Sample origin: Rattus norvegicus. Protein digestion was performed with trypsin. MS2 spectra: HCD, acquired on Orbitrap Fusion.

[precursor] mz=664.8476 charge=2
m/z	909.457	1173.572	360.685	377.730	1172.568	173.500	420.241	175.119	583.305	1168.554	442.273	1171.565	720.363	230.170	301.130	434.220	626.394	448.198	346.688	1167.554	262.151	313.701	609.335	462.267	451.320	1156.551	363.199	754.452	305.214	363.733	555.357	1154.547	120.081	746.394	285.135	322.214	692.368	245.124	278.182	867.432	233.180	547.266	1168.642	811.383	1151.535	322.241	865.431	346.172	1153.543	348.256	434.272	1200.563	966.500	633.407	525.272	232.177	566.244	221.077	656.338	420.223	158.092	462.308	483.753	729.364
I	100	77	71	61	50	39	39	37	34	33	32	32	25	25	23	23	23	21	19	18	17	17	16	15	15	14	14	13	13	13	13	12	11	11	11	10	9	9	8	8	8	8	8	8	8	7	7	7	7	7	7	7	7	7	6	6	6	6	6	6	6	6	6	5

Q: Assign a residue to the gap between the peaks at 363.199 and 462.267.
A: For a gap of 99.068, the match is valine (V), with residue mass 99.068.

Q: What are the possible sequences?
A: [+304.2071]-DYHFVTSR (prob. 99%)

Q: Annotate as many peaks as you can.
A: 175.119 [y1], 262.151 [y2], 363.199 [y3], 462.267 [y4], 609.335 [y5], 746.394 [y6], 909.457 [y7], 420.241 [b1], 583.305 [b2], 720.363 [b3], 867.432 [b4], 434.220 [b4 2+], 966.500 [b5], 483.753 [b5 2+], 158.092 [y1-NH3], 245.124 [y2-NH3], 346.172 [y3-NH3], 729.364 [y6-NH3], 525.272 [b6-H2O 2+], 692.368 [a3], 656.338 [precursor-NH3 2+], 448.198 [int(YHF)], 547.266 [int(YHFV)], 120.081 [imm(F)], 305.214 [tag ion]